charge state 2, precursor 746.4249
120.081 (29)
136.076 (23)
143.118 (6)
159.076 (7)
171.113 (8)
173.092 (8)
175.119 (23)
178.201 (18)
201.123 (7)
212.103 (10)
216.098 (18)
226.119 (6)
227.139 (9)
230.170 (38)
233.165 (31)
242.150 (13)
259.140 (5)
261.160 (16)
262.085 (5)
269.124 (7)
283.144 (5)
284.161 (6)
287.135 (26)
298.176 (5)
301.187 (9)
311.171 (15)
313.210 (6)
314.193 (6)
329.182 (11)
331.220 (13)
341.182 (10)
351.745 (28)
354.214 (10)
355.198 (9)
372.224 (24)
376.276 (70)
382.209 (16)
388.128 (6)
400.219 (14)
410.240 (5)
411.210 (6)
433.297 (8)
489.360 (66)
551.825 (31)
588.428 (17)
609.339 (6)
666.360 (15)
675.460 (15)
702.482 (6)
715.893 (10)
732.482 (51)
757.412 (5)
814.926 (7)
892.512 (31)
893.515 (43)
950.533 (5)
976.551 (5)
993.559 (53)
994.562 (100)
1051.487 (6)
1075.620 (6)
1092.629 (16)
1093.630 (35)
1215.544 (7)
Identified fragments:
| m/z | ion |
|---|---|
| 376.276 | y1 |
| 489.360 | y2 |
| 588.428 | y3 |
| 675.460 | y4 |
| 732.482 | y5 |
| 892.512 | y6 |
| 993.559 | y7 |
| 1092.629 | y8 |
| 159.076 | b2 |
| 287.135 | b4 |
| 400.219 | b5 |
| 212.103 | b3-H2O |
| 269.124 | b4-H2O |
| 382.209 | b5-H2O |
| 259.140 | a4 |
| 372.224 | a5 |
| 216.098 | int. SAG |
| 242.150 | int. AGL |
| 329.182 | int. SAGL |
| 230.170 | whole tag |
Ranking:
  ASAGLVTC[Carbamidomethyl]GSVLK[TMT6plex] - high
Chemical formula: C61[13C]4H115N16[15N]O20S
Theoretical neutral mass: 1490.8330 Da
Share of listed intensity explained: 45%
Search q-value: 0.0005
Protein match: Stromal cell-derived factor 2-like protein 1 (Sdf2l1, Q9ESP1)
Species: Mus musculus
Measured neutral mass: 1490.835 Da
Residues the ladder does not order: A1-S2, A3-G4

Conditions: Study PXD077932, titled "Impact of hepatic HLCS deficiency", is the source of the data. The origin of the sample is Mus musculus. Digest: trypsin. Which instrument and fragmentation? Orbitrap Fusion Lumos and HCD.